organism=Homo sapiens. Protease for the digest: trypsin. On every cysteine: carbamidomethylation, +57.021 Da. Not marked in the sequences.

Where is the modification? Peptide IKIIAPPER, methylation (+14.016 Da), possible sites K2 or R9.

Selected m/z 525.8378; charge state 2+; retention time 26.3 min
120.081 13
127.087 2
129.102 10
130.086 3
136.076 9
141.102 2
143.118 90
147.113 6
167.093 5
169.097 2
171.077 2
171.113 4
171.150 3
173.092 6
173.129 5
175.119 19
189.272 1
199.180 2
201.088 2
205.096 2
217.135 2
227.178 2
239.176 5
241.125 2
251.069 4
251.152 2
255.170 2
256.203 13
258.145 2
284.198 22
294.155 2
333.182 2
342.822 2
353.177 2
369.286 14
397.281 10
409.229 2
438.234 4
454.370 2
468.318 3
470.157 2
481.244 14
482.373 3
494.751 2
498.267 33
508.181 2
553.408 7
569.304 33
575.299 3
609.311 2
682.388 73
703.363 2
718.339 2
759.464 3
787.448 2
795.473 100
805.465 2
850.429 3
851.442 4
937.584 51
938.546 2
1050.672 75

It is on K2, making the peptide IK(+14.02)IIAPPER. On the basis of y_4 at 498.267, y_6 at 682.388 and y_7 at 795.473, the site that fits is K2, not R9.

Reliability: 0.90
Fragment matches: 795.473 (y_7) | 1050.672 (p) | 682.388 (y_6) | 937.584 (y_8) | 498.267 (y_4) | 569.304 (y_5) | 175.119 (y_1) | 481.244 (y_4-NH3) | 369.286 (b_3) | 256.203 (b_2) | 553.408 (b_5) | 239.176 (b_2-NH3) | 482.373 (b_4) | 169.097 (AP internal) | 141.102 (AP-CO internal) | 199.180 (II-CO internal) | 333.182 (y_6-NH3++) | 241.125 (y_4-NH3++) | 227.178 (II internal)